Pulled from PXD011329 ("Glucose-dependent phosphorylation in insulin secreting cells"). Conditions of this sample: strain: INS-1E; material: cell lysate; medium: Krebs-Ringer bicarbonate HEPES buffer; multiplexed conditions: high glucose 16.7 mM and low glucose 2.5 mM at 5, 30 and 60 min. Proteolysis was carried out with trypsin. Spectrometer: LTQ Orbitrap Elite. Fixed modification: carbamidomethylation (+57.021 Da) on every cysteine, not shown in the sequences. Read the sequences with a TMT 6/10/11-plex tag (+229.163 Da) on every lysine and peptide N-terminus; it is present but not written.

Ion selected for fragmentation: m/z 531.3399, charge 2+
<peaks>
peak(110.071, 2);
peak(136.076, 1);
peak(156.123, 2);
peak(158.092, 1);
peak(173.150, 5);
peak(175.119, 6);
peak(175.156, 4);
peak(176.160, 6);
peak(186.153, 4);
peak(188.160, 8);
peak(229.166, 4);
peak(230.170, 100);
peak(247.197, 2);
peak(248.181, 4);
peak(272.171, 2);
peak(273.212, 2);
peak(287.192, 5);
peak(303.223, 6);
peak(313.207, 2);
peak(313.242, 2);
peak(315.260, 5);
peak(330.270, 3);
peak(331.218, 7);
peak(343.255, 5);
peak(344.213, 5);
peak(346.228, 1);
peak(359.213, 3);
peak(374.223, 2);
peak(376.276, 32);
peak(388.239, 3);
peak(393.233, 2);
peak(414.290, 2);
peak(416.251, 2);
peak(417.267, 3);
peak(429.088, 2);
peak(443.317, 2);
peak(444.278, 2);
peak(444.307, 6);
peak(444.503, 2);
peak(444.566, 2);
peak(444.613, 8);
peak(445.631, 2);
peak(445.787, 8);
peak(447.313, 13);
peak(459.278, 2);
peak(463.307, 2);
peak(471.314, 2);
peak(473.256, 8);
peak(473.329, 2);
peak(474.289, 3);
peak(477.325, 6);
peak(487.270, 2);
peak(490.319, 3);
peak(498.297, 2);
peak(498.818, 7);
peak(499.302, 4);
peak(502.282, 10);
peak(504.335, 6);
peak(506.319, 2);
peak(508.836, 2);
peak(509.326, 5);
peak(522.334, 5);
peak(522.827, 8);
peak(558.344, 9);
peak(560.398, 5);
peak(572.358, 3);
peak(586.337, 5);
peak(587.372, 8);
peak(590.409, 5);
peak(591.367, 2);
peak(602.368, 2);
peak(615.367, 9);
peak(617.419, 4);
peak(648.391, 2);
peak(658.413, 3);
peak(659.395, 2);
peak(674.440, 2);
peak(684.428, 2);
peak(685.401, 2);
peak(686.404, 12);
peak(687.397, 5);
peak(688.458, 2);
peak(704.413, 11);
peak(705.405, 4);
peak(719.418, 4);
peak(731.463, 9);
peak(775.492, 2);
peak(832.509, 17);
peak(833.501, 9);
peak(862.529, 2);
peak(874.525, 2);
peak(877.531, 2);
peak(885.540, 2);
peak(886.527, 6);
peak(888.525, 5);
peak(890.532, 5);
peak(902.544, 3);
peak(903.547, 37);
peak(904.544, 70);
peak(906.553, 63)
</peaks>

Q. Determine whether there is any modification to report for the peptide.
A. Negative.

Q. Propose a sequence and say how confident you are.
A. GSAGLAK
Match confidence: confident, 98%

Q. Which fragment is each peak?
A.
230.170  intact tag
376.276  y1
447.313  y2
686.404  b6
502.282  b4
615.367  b5
522.827  precursor-NH3 2+
587.372  a5
522.334  precursor-H2O 2+
560.398  y3
287.192  b1
617.419  y4
658.413  a6
474.289  a4
417.267  a3
374.223  b2
775.492  y6
688.458  y5
346.228  a2

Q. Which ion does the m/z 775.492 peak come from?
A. The peak at m/z 775.492 is assigned to y6, which represents the last 6 residues (SAGLAK), charge 1+.